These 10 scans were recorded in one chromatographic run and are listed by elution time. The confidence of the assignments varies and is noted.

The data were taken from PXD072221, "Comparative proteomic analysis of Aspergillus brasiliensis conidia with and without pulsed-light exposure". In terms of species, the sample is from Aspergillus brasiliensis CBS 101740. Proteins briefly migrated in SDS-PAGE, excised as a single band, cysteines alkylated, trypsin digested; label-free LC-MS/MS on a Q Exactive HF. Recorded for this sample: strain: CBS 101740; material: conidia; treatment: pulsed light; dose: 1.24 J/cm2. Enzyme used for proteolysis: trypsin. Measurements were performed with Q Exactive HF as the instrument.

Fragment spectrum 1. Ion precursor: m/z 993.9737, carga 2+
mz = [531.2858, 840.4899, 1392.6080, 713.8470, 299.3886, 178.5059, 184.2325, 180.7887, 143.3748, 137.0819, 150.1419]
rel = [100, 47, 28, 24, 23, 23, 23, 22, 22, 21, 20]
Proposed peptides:
- STMTEMGQSGHPLVPGTTR | weak, 60%
Matched peaks:
mz,ion
531.2858,y5
840.4899,y8

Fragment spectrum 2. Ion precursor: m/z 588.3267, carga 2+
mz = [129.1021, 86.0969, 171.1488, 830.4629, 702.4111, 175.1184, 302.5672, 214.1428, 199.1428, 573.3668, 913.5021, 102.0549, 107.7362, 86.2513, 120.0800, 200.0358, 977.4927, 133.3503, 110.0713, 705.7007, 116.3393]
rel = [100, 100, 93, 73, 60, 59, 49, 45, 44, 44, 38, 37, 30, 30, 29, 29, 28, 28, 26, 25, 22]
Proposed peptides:
- VVM[Oxidation]QEVIVSR | very strong, 99%
Error: +0.7 ppm
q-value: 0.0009
Order not fixed by the main ion series: V6-S9
Matched peaks:
mz,ion
86.0969,immonium L/I
102.0549,immonium E
171.1488,a2
175.1184,y1
199.1428,b2
573.3668,y5
702.4111,y6
830.4629,y7
913.5021,y8-CH4SO
977.4927,y8

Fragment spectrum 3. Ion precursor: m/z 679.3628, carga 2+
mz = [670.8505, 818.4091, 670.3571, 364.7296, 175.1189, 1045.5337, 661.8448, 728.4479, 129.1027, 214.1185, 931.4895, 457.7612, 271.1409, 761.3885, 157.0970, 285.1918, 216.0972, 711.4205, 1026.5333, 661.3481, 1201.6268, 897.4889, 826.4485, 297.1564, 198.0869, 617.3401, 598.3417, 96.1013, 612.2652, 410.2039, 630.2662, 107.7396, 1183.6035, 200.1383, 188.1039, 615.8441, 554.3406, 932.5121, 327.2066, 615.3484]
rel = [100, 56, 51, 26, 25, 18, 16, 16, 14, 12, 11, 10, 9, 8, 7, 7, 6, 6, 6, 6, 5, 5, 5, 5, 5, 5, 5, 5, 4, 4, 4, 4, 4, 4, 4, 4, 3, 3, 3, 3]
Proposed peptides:
- GVGVNIGGSGQSAVR | very strong, 99%
Error: +0.1 ppm
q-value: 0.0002
Order not fixed by the main ion series: G1-V2, G8-S9, G10-V14
Matched peaks:
mz,ion
129.1027,a2
157.0970,b2
175.1189,y1
188.1039,int(QS-CO)
198.0869,int(QS-H2O)
214.1185,b3
216.0972,int(QS)
271.1409,int(GVN)
410.2039,b5-NH3
617.3401,y6
670.3571,p-H2O++
670.8505,p-NH3++
761.3885,y8
818.4091,y9
931.4895,y10
1045.5337,y11
1183.6035,b14
1201.6268,y13

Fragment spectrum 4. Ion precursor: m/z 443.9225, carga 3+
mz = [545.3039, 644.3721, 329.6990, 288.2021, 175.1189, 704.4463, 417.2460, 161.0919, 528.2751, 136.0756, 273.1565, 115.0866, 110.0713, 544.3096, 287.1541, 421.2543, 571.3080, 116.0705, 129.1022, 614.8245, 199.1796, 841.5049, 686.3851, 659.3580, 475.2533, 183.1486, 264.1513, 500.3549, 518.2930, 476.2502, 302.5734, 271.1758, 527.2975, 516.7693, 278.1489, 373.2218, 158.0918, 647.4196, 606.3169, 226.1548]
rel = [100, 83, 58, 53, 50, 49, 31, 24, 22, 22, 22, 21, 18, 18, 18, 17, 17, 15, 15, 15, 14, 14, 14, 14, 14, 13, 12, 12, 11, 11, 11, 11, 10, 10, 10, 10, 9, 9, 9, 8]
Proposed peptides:
- PKYSPIVQELR | very strong, 99%
Error: +0.3 ppm
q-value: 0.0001
Order not fixed by the main ion series: P1-K2, Y3-S4
Matched peaks:
mz,ion
136.0756,immonium Y
158.0918,y1-NH3
175.1189,y1
226.1548,b2
264.1513,y4-H2O++
271.1758,y2-NH3
273.1565,y4++
278.1489,b5-H2O++
287.1541,b5++
288.2021,y2
417.2460,y3
476.2502,b4
527.2975,y4-H2O
528.2751,y4-NH3
545.3039,y4
644.3721,y5
686.3851,b6

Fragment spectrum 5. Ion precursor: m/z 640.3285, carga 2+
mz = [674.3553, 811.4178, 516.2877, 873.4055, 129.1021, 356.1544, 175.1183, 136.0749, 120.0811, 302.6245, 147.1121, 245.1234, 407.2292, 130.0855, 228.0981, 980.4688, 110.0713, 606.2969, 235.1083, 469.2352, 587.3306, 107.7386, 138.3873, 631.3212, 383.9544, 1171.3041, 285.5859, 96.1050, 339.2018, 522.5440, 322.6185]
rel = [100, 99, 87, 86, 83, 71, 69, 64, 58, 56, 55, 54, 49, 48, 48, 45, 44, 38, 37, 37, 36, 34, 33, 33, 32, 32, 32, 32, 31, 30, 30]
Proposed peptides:
- [Acetyl]-ANQLHSAPPFR | very strong, 99%
Error: -3.5 ppm
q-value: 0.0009
Order not fixed by the main ion series: A1-N2, P8-F10
Matched peaks:
mz,ion
110.0713,immonium H
120.0811,immonium F
175.1183,y1
228.0981,b2
356.1544,b3
469.2352,b4
516.2877,y4
587.3306,y5
606.2969,b5
631.3212,p-H2O++
674.3553,y6
811.4178,y7

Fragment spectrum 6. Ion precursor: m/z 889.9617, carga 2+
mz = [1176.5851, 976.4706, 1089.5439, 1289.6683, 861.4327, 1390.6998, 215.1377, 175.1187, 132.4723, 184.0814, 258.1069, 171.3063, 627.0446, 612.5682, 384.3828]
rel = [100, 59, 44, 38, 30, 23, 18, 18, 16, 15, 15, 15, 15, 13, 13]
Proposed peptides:
- LTSSTLSLDSDVQSAVR | very strong, 99%
Error: +1.7 ppm
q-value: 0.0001
Order not fixed by the main ion series: L1-T2, S10-V16
Matched peaks:
mz,ion
175.1187,y1
215.1377,b2
861.4327,y8
976.4706,y9
1089.5439,y10
1176.5851,y11
1289.6683,y12
1390.6998,y13

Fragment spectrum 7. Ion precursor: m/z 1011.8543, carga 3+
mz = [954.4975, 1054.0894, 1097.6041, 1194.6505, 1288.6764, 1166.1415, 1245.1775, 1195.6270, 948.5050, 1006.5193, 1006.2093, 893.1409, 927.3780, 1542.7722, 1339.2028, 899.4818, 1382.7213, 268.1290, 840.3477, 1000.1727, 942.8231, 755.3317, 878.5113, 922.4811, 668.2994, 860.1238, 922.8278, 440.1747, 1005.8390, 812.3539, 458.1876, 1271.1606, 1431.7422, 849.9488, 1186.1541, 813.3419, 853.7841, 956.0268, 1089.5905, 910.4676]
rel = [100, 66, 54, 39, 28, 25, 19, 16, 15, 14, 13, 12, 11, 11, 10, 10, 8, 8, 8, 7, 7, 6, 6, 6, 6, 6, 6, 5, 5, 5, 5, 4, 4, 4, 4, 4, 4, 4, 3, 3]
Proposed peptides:
- GDPSTSTGHSPVIVRPGFYAENILLYSR | strong, 90%
Error: +1.8 ppm
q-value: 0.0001
Order not fixed by the main ion series: G1-D2, P11-V12, P16-E21, N22-R28
Matched peaks:
mz,ion
440.1747,b5-H2O
458.1876,b5
812.3539,a9
840.3477,b9
849.9488,y14++
878.5113,y7
899.4818,y15++
927.3780,b10
954.4975,y26+++
956.0268,y16++
1005.8390,p-H2O+++
1054.0894,y18++
1097.6041,y19++
1166.1415,y20++
1194.6505,y21++
1245.1775,y22++
1288.6764,y23++
1339.2028,y24++
1382.7213,y25++
1542.7722,y13

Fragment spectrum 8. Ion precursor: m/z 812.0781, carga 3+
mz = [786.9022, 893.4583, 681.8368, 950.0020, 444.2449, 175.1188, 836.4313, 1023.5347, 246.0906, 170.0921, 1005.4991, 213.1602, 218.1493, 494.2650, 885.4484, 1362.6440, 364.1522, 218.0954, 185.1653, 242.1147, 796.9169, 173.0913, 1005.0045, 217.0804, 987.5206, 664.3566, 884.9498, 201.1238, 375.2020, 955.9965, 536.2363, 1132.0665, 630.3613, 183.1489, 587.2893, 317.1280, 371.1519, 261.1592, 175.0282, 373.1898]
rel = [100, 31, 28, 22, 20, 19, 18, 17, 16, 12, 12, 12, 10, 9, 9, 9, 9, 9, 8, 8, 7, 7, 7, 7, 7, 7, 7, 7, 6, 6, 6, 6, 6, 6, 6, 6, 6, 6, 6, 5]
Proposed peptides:
- ATSEFLNVPLPYDDIEALRDR | very strong, 99%
Error: -2.1 ppm
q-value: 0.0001
Order not fixed by the main ion series: A1-T2, S3-E4, P9-L10, P11-D13, D14-E16, A17-D20
Matched peaks:
mz,ion
173.0913,b2
175.1188,y1
217.0804,int(SE)
242.1147,b3-H2O
261.1592,int(FL)
364.1522,int(SEF)
371.1519,b4-H2O
375.2020,int(FLN)
494.2650,y8++
536.2363,b5
630.3613,y5
681.8368,y11++
786.9022,y13++
836.4313,y14++
884.9498,y15-NH3++
885.4484,y15-NH3++ M+1
893.4583,y15++
950.0020,y16++
987.5206,y8
1023.5347,y17++
1362.6440,y11

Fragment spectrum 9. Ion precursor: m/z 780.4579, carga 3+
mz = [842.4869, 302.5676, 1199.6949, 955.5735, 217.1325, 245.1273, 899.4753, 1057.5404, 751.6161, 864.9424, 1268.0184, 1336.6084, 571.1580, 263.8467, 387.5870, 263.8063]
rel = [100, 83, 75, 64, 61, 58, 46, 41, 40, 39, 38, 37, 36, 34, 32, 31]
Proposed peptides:
- LKTQLENLSIPFISDLPVAIK | weak, 60%
Matched peaks:
mz,ion
842.4869,y8
955.5735,y9
1199.6949,y11

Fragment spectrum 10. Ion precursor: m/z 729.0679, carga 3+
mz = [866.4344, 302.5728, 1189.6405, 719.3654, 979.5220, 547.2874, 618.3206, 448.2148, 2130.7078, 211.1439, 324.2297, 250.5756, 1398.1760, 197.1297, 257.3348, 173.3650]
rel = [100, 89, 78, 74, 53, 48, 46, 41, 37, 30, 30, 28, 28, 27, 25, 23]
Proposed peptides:
- ASPVAGIAESLPLLFTAVSEGR | strong, 90%
Error: +1.3 ppm
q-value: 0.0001
Order not fixed by the main ion series: A1-L13, S19-R22
Matched peaks:
mz,ion
197.1297,int(PV)
211.1439,int(LP)
324.2297,int(LPL)
448.2148,y4
547.2874,y5
618.3206,y6
719.3654,y7
866.4344,y8
979.5220,y9